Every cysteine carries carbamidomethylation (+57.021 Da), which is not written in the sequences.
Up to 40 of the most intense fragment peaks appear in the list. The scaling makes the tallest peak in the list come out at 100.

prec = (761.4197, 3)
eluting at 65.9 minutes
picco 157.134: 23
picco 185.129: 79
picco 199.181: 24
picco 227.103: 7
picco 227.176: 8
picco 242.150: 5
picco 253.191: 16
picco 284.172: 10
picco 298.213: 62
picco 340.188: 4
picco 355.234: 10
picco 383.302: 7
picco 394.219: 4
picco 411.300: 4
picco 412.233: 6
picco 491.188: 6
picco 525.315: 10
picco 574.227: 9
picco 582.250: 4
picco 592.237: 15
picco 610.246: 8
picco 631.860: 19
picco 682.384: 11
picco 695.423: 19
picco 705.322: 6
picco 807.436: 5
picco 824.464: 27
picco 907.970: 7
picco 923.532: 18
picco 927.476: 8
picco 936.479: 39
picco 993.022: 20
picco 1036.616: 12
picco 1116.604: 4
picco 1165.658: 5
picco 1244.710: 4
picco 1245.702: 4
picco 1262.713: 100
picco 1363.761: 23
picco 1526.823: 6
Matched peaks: a2 157.134, b2 185.129, int II-CO 199.181, int PE 227.103, int II 227.176, int IQ 242.150, y2 284.172, b3 298.213, int PEL 340.188, int LIQ 355.234, a4 383.302, y3-H2O 394.219, b4 411.300, y3 412.233, y4 525.315, y11^2 631.860, y12^2 682.384, y6 695.423, y14^2 807.436, y7 824.464, y17^2 907.970, y8 923.532, y18-H2O^2 927.476, y18^2 936.479, y19^2 993.022, y9 1036.616, y10 1165.658, y11-H2O 1244.710, y11-H2O+i 1245.702, y11 1262.713, y12 1363.761, y13 1526.823
Peptide: IAIIGGGSSYTPELVEGLIQHK (0.99)
Molecular formula: C103H168N26O32
Monoisotopic mass: 2281.2318 Da
Precursor mass error: +2.4 ppm
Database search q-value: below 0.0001
Protein match: 6-phospho-beta-glucosidase (GPY51_01145, A0A6L9JIC7)
Taxon: Photorhabdus laumondii
Measured neutral mass: 2281.237 Da
Order taken from the database: I1-A2, G6-S8, G17-L18, H21-K22

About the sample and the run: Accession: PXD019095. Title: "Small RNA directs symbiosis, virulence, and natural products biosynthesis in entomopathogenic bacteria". Species of origin: Photorhabdus laumondii. Digestion enzyme: trypsin. Instrument used: Q Exactive.